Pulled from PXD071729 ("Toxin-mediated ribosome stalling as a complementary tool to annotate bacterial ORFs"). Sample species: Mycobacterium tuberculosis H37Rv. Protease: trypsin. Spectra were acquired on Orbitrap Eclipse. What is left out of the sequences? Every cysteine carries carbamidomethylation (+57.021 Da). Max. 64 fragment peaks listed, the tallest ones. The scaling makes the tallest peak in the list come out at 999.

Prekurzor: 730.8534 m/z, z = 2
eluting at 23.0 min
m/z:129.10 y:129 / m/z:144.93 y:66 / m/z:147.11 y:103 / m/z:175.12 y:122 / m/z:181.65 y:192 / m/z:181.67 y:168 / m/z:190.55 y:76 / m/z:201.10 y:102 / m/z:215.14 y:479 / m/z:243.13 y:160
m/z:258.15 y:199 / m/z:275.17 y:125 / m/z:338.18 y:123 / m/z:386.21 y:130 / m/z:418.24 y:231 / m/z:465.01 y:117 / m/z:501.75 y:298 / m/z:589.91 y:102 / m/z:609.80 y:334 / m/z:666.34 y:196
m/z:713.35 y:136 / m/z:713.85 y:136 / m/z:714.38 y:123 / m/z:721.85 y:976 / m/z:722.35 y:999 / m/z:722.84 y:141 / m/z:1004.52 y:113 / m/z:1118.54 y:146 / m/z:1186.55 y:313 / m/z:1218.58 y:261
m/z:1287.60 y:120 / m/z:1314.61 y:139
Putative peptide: ELTDDERAQQQK [90%]
Modifications: none
Chemical formula: C58H97N19O25
Backbone bonds with an ion: 5 of 11
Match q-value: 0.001
Protein's organism: Mycobacterium tuberculosis
Stretches of unproven order: T3-D4, D5-Q10
Explained peaks: prec-NH3 2+ = 722.35; prec-H2O 2+ = 721.85; a2 = 215.14; y10 2+ = 609.80; b10 = 1186.55; y8 2+ = 501.75; y10 = 1218.58; y2-NH3 = 258.15; y11 2+ = 666.34; b2 = 243.13; b11 = 1314.61; y3-NH3 = 386.21; y1-H2O = 129.10; y2 = 275.17; y1 = 147.11